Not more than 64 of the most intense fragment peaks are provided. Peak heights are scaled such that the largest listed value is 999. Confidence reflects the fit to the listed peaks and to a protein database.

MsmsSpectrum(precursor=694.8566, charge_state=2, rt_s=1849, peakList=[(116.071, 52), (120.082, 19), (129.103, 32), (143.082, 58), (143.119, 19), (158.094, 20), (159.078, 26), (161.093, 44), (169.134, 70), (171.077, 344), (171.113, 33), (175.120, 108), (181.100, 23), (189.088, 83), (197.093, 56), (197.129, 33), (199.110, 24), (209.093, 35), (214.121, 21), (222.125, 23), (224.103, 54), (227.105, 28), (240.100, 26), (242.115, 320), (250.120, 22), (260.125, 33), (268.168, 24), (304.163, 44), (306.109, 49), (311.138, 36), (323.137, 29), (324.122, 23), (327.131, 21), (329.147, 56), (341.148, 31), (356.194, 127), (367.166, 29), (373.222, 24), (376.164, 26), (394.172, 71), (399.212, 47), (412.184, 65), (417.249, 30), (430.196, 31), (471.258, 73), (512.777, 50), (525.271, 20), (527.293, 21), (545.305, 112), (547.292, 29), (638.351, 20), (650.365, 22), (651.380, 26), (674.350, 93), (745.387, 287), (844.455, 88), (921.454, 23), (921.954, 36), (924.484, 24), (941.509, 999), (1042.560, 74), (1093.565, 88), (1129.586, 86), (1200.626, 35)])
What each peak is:
175.120	y1+ +R
304.163	y2+ +E
417.249	y3+ +I
545.305	y4+ +Q
674.350	y5+ +E
745.387	y6+ +A
844.455	y7+ +V
941.509	y8+ +P
471.258	y8++
1042.560	y9+ +T
1129.586	y10+ +S
1200.626	y11+ +A
189.088	b2+ +ST
260.125	b3+ +A
158.094	y1-NH3+
527.293	y4-H2O+
924.484	y8-NH3+
512.777	y9-H2O++
171.077	b2-H2O+
242.115	b3-H2O+
329.147	b4-H2O+
430.196	b5-H2O+
161.093	a2+
143.119	internal VA-CO
159.078	internal AS
169.134	internal PV-CO
171.113	internal VA
181.100	internal TP-H2O
197.129	internal PV
199.110	internal TP
268.168	internal PVA
525.271	internal PVAEQ
638.351	internal PVAEQI
Likeliest peptide: STASTPVAEQIER, very strong, 99%
Calculated mass: 1387.6943 Da | Matched intensity: 73% | Backbone bonds with an ion: 11 of 12 | Protein match: Drebrin (DBN1, Q16643) | Protein's organism: Homo sapiens | Precursor neutral mass: 1387.699 Da | Residues the ladder does not order: S1-T2

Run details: Species of origin: Homo sapiens. The data were collected using HCD fragmentation.